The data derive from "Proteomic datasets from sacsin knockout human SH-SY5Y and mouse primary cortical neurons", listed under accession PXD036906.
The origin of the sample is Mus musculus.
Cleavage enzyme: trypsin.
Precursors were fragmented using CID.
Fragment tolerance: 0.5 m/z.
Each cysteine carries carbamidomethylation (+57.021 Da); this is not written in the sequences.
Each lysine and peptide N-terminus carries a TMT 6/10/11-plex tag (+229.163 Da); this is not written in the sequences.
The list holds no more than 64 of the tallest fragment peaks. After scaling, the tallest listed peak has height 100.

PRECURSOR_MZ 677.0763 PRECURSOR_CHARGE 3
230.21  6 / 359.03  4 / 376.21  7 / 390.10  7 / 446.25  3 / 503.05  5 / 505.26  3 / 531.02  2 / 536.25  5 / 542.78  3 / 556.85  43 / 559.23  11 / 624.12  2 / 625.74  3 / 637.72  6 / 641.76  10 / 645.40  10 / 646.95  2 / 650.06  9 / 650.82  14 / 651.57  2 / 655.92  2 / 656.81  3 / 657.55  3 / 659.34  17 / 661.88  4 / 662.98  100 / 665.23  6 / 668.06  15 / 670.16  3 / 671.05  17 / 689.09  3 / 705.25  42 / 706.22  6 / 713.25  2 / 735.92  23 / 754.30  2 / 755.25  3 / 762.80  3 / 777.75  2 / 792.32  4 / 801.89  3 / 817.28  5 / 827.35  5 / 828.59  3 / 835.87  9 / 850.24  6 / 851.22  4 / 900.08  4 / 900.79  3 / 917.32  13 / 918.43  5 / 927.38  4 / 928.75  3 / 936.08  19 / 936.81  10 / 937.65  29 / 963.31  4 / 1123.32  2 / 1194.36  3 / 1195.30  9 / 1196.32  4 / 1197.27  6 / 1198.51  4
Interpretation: ESLPVKPDTVEK, probability 0.99
Mods: only the fixed ones
Calculated mass: 2028.2075 Da
Intensity explained: 53%
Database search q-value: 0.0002
Taxon: Mus musculus
Observed mass: 2028.207 Da
Fragment annotation:
230.21  6 (n/a) / 359.03  4 (b1) / 376.21  7 (y1) / 390.10  7 (n/a) / 446.25  3 (b2) / 503.05  5 (n/a) / 505.26  3 (y2) / 531.02  2 (n/a) / 536.25  5 (n/a) / 542.78  3 (n/a) / 556.85  43 (b6++) / 559.23  11 (b3) / 624.12  2 (n/a) / 625.74  3 (n/a) / 637.72  6 (y7++) / 641.76  10 (n/a) / 645.40  10 (n/a) / 646.95  2 (n/a) / 650.06  9 (n/a) / 650.82  14 (n/a) / 651.57  2 (n/a) / 655.92  2 (n/a) / 656.81  3 (n/a) / 657.55  3 (n/a) / 659.34  17 (n/a) / 661.88  4 (n/a) / 662.98  100 (b8++) / 665.23  6 (n/a) / 668.06  15 (n/a) / 670.16  3 (n/a) / 671.05  17 (precursor-H2O+++) / 689.09  3 (n/a) / 705.25  42 (y4) / 706.22  6 (y4 13C) / 713.25  2 (n/a) / 735.92  23 (y9++) / 754.30  2 (n/a) / 755.25  3 (b5) / 762.80  3 (b10++) / 777.75  2 (n/a) / 792.32  4 (y10++) / 801.89  3 (n/a) / 817.28  5 (n/a) / 827.35  5 (n/a) / 828.59  3 (n/a) / 835.87  9 (y11++) / 850.24  6 (n/a) / 851.22  4 (n/a) / 900.08  4 (n/a) / 900.79  3 (n/a) / 917.32  13 (y6) / 918.43  5 (y6 13C) / 927.38  4 (n/a) / 928.75  3 (n/a) / 936.08  19 (n/a) / 936.81  10 (n/a) / 937.65  29 (n/a) / 963.31  4 (n/a) / 1123.32  2 (n/a) / 1194.36  3 (n/a) / 1195.30  9 (n/a) / 1196.32  4 (n/a) / 1197.27  6 (n/a) / 1198.51  4 (n/a)